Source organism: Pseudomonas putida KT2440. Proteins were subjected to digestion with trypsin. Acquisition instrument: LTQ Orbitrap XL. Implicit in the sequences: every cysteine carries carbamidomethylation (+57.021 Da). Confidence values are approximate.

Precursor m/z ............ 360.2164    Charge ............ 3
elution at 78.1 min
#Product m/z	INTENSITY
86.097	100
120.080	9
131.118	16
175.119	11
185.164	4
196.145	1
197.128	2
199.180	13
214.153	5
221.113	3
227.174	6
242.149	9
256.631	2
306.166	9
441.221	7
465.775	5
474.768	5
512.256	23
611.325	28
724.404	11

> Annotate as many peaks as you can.
86.097: immonium L/I; 611.325: y5; 512.256: y4; 199.180: internal II-CO; 175.119: y1; 724.404: y6; 242.149: b2; 306.166: y5++; 441.221: y3; 227.174: internal II; 214.153: a2; 474.768: y8-NH3++; 221.113: y3++; 256.631: y4++

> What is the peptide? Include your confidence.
{"LQIIVAHER": 0.99}